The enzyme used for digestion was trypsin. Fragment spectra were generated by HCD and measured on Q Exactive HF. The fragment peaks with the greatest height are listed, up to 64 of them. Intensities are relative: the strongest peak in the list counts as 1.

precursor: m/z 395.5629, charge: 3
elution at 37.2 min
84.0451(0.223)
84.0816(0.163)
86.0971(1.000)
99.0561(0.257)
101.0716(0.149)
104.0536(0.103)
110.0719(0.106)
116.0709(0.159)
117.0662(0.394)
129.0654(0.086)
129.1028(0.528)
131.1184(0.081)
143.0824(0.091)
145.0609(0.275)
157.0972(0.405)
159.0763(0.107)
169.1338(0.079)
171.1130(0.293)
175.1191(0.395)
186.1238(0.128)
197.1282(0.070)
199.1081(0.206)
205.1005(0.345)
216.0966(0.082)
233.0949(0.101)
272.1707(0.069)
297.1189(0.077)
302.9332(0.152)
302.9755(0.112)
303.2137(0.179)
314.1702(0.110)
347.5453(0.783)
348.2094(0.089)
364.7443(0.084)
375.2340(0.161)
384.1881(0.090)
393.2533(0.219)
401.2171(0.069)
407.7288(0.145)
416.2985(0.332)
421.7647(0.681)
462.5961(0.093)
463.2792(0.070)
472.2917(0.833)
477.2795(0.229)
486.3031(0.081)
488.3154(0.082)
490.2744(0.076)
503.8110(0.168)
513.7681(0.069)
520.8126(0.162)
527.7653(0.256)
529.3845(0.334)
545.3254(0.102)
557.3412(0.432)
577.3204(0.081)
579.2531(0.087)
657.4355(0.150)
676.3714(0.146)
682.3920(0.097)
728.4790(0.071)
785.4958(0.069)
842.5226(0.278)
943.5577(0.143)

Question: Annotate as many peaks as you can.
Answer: 175.1191 -> y1, 303.2137 -> y2, 416.2985 -> y3, 529.3845 -> y4, 657.4355 -> y5, 728.4790 -> y6, 364.7443 -> y6^2+, 785.4958 -> y7, 393.2533 -> y7^2+, 842.5226 -> y8, 421.7647 -> y8^2+, 472.2917 -> y9^2+, 520.8126 -> y10^2+, 347.5453 -> y10^3+, 145.0609 -> b2, 463.2792 -> y9-H2O^2+, 117.0662 -> a2, 129.0654 -> int. GA, 159.0763 -> int. TG, 171.1130 -> int. PT-CO, 199.1081 -> int. PT, 216.0966 -> int. TGG, 384.1881 -> int. PTGGA, 84.0451 -> imm Q-NH3, 84.0816 -> imm K-NH3, 86.0971 -> imm L/I, 101.0716 -> imm Q

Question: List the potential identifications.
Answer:
- GSPTGGAQLLKR: 99%